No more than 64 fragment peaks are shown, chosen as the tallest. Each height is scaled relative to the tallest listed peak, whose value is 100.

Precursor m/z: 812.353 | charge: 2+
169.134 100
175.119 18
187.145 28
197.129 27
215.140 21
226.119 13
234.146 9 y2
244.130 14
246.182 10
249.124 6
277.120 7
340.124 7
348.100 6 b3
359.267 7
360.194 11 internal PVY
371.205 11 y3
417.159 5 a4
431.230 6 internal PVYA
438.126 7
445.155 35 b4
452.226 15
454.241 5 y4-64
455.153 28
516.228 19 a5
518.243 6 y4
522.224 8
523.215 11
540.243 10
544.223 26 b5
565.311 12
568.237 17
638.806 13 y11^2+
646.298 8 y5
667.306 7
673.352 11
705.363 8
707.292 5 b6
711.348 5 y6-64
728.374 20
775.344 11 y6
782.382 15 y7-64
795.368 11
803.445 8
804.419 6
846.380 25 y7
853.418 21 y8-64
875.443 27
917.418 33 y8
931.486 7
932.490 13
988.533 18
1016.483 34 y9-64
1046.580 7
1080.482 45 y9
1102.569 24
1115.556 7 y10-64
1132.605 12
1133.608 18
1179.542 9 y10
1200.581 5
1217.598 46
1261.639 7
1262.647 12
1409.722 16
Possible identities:
1) C[+39.9949]GFPVYAAEQM[+15.9949]HSK | 0.70

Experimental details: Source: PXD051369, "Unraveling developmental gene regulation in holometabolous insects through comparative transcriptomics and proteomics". Sample organism: Bombyx mori. Recorded for this sample: material: whole animal; time: pupa, day 3 post-pupation; stage: pupa. The protease here was trypsin. Instrument and fragmentation method: Orbitrap Exploris 480, HCD.